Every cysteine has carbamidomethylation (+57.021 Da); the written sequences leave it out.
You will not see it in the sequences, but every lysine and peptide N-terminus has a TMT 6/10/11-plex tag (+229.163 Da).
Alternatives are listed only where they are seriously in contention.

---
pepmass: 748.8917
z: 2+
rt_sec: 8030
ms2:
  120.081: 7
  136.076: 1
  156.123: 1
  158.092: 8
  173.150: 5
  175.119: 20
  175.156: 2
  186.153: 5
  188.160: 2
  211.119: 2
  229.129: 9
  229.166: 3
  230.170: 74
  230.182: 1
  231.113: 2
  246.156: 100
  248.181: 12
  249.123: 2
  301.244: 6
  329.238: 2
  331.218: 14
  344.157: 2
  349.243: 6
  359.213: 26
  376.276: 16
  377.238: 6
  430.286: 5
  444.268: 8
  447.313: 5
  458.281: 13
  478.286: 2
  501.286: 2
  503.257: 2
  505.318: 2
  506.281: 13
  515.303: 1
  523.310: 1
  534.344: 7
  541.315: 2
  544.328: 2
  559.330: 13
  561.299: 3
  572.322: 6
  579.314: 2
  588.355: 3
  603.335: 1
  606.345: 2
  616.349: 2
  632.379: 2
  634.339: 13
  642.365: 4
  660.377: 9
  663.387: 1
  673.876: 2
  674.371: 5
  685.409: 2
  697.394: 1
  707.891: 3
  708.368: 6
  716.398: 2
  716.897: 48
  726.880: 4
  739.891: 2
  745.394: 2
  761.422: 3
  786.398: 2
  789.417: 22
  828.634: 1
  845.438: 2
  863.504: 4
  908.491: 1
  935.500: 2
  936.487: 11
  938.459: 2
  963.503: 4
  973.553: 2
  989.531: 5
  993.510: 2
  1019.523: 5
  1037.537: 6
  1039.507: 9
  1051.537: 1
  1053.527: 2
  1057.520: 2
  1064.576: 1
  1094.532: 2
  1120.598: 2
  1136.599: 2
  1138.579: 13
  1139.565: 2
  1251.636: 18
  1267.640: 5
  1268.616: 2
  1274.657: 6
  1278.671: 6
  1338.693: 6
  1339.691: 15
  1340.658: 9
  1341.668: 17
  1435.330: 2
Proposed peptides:
- EVTTEFTVDAR: near certain
Modifications: only the fixed ones
Molecular formula: C62[13C]4H106N15[15N]O23
Calculated mass: 1495.7721 Da
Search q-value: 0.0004
Protein match: Filamin-C (FLNC, Q14315)
Species: Homo sapiens
Neutral mass: 1495.769 Da
Order taken from the database: none
Matched peaks: F immonium at 120.081, y1-17 at 158.092, y1 at 175.119, y2-17 at 229.129, cleaved tag at 230.170, int. FT-18 at 231.113, y2 at 246.156, int. FT at 249.123, a1 at 331.218, y3-17 at 344.157, b1 at 359.213, a2 at 430.286, b2 at 458.281, b3-18 at 541.315, b3 at 559.330, y5 at 561.299, a4 at 632.379, b4-18 at 642.365, b4 at 660.377, y6 at 708.368, p-18^2+ at 739.891, a5 at 761.422, b5 at 789.417, a6 at 908.491, b6 at 936.487, y8 at 938.459, b7-18 at 1019.523, b7 at 1037.537, y9 at 1039.507, b8 at 1136.599, y10 at 1138.579, b9 at 1251.636
Looks chimeric with: FEQLSESAK, charge 2, m/z 748.92; its peaks: y1 at 376.276, y2 at 447.313, b2 at 506.281, y3 at 534.344, b3 at 634.339, y4 at 663.387, y6 at 863.504, b6 at 963.503, y8 at 1120.598

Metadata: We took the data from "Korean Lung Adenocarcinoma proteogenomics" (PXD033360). The sample material stems from Homo sapiens. Experimental condition: material: lung tissue; clinical group: never-smoker lung adenocarcinoma without EGFR or ALK alteration; extract: tryptic peptides, high-pH reversed-phase fraction, global proteome; fraction: 18. The proteins underwent trypsin digestion. The measurements used Q Exactive as the mass spectrometer and HCD for fragmentation.